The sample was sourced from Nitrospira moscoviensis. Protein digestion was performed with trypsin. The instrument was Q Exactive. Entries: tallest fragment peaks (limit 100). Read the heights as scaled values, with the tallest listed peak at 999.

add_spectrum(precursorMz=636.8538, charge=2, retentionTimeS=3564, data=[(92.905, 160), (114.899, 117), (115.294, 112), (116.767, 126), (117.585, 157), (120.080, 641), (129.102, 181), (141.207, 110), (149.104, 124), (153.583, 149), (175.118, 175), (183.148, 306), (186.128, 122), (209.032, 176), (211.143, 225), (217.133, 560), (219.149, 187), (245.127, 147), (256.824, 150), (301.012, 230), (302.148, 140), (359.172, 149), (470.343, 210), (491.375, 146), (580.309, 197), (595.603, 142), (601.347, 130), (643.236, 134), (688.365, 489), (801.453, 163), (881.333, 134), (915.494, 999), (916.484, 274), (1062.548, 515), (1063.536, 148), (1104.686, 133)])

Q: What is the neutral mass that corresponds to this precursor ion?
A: Computed: 1271.693 Da. Method: (m/z − 1.00728) × 2.

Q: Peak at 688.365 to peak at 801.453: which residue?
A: Gap: 113.088 | Match: leucine or isoleucine (L/I) | Residue mass: 113.084

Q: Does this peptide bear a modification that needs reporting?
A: No.

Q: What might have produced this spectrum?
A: IPFGGISANQLR [confident, 99%]

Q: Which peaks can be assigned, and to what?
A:
ion	m/z
immonium F	120.080
y1	175.118
a2	183.148
b2	211.143
PF-CO internal	217.133
PF internal	245.127
PFG internal	302.148
PFGG internal	359.172
y11++	580.309
y6	688.365
y7	801.453
y9	915.494

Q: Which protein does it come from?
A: Putative Sulfite reductase, contains SirA-like domain (NITMOv2_0334, A0A0K2G838), residues 69 to 80.